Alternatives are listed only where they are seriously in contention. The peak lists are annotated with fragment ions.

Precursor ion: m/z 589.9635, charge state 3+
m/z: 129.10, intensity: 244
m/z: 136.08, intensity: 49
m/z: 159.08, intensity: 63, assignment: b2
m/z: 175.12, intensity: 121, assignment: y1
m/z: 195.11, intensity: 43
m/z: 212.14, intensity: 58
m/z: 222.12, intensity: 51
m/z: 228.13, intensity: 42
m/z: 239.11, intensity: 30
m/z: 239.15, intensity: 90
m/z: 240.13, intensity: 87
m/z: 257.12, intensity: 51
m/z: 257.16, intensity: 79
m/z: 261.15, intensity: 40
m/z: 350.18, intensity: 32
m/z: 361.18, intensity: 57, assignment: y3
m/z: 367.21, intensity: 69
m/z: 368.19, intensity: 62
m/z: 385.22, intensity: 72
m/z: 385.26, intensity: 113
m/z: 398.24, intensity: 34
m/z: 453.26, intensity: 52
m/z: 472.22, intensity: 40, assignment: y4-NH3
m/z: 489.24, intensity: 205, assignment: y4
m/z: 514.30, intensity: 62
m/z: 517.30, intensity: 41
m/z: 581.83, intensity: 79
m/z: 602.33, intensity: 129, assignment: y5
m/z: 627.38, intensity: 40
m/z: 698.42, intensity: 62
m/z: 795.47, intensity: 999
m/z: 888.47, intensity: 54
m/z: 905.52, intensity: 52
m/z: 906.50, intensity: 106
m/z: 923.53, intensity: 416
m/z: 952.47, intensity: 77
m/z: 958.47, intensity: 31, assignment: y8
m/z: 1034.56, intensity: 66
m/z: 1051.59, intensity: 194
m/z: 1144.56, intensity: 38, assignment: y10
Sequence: TGGTGLHSVNNQIQADR [fairly confident]
Modified residues: none; Elemental formula: C71H118N26O27; Monoisotopic mass: 1766.8660 Da; Precursor error: +1.5 ppm; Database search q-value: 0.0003; Source protein: Dienelactone hydrolase domain-containing protein (SMACR_06577, A0A8S8ZXI1); Protein positions: 97-113; Taxon: Sordaria macrospora; Neutral mass: 1766.869 Da

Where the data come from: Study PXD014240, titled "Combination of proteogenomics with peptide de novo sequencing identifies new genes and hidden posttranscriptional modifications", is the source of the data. Sample from Sordaria macrospora. Sample conditions: strain: R19027 (wild type); genotype: wild type; genome: PRJNA391581; material: mycelium; time: 7 days; medium: BMM liquid medium; method: trypsin digestion, pH 8. Protease: trypsin.